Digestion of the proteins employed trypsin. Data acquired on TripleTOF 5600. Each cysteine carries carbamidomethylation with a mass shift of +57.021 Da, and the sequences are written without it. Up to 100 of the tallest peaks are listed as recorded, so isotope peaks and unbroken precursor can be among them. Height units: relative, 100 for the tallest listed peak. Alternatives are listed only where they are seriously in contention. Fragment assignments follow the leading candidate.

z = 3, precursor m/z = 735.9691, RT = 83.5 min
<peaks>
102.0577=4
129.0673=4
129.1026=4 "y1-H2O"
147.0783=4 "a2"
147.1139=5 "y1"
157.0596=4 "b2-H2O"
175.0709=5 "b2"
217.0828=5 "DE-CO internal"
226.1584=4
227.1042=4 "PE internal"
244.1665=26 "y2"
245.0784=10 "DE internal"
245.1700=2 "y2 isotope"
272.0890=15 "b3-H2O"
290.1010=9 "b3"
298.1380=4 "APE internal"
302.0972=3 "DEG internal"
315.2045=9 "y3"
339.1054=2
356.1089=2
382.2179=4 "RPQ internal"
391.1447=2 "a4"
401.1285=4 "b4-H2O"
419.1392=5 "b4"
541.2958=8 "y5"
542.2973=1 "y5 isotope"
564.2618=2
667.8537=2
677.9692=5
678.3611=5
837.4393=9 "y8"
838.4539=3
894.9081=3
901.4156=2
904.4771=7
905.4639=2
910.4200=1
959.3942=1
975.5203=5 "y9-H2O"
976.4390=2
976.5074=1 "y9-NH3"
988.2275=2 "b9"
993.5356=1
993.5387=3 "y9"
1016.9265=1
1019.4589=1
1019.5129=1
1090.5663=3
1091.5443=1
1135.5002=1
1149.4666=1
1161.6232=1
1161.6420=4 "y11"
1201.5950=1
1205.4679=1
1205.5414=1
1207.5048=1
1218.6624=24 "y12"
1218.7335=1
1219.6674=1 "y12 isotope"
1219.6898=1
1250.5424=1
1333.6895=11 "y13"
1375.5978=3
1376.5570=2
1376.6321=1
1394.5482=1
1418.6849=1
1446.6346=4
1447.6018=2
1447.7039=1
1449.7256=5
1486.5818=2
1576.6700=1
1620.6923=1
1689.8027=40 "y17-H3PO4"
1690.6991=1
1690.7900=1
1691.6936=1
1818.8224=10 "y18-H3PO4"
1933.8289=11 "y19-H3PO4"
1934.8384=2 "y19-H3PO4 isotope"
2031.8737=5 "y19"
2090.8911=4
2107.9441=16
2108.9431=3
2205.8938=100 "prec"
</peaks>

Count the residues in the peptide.
Length: 21 residues.

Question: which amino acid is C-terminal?
Lysine, written K.

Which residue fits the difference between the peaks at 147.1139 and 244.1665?
The gap equals 97.0526 and corresponds to proline (P), which has a residue mass of 97.0528.

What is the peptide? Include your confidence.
{"SSDEGS(+79.97)DDDGPARPQAPEAPK": "good", "S(+79.97)SDEGSDDDGPARPQAPEAPK": "speculative"}
The peaks do not settle the modification site.